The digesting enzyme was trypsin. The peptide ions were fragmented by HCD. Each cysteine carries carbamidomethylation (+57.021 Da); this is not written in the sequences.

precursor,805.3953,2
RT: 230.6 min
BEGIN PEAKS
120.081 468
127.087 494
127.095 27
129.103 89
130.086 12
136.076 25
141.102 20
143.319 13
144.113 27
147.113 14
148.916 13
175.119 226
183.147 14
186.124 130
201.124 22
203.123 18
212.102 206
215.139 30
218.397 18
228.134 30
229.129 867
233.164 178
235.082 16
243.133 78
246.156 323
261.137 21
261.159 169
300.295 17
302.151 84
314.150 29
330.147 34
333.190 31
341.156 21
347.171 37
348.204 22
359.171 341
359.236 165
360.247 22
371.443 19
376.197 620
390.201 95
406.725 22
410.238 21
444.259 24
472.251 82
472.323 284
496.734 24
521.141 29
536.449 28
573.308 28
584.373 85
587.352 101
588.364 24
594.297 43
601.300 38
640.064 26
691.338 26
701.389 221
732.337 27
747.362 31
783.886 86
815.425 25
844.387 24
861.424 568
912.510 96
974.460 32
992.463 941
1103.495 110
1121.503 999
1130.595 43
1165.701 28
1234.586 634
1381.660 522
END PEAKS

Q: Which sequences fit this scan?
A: (carb)-GKFLEMCNDLLAR, 0.98

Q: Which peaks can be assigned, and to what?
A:
- y9, 1121.503
- y8, 992.463
- b2, 229.129
- y10, 1234.586
- b3, 376.197
- y7, 861.424
- y11, 1381.660
- imm(F), 120.081
- b3-NH3, 359.171
- y2, 246.156
- y4, 472.323
- y1, 175.119
- y6, 701.389
- b2-NH3, 212.102
- internal FL-CO, 233.164
- internal FL, 261.159
- y3, 359.236
- y9-H2O, 1103.495
- y5, 587.352
- internal FLE, 390.201
- b4-NH3, 472.251
- internal LE, 243.133
- b5-NH3, 601.300
- y8-H2O, 974.460
- internal LE-CO, 215.139
- b6-NH3, 732.337
- y11^2, 691.338
- y7-NH3, 844.387
- y8^2, 496.734
- a3, 348.204

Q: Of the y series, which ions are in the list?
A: y1, y2, y3, y4, y5, y6, y7, y8, y9, y10 and y11.

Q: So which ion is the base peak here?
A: The peak at m/z 1121.503 comes from y9, that is, the last 9 residues (EMCNDLLAR), charge 1+.